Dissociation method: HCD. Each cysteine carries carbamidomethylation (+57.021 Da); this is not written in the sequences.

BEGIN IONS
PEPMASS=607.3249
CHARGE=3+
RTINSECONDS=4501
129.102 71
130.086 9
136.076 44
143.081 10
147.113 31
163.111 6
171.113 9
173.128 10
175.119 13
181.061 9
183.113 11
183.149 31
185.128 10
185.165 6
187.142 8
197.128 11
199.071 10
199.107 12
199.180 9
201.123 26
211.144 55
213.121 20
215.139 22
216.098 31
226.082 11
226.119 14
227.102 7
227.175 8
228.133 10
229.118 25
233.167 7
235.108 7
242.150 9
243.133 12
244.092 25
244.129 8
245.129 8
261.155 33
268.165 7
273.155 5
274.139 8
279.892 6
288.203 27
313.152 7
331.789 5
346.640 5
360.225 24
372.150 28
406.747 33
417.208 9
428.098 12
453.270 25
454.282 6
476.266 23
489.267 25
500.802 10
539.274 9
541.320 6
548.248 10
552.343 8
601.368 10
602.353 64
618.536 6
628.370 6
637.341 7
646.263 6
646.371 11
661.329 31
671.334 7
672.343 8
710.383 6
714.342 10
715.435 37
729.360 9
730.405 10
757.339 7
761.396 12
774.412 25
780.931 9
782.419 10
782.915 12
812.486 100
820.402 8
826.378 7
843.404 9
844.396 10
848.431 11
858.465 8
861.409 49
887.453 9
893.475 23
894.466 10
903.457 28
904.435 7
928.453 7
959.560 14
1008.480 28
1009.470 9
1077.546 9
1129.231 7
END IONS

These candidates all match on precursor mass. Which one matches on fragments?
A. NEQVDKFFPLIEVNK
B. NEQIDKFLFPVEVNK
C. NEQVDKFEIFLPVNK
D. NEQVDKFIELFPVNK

NEQVDKFFPLIEVNK, candidate A. b and y ions matched: 14 for A, 6 for B, 8 for C and 8 for D.

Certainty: 0.99
Fragment matches: y1 +K 147.113, y2 +N 261.155, y3 +V 360.225, y4 +E 489.267, y5 +I 602.353, y6 +L 715.435, y7 +P 812.486, y7++ 406.747, y8 +F 959.560, b2 +NE 244.092, b3 +Q 372.150, b6 +VDK 714.342, b7 +F 861.409, b8 +F 1008.480, y1-H2O 129.102, y1-NH3 130.086, y2-NH3 244.129, b2-H2O 226.082, b7-H2O 843.404, a2 216.098, int PLIE 453.270, int PLIEV 552.343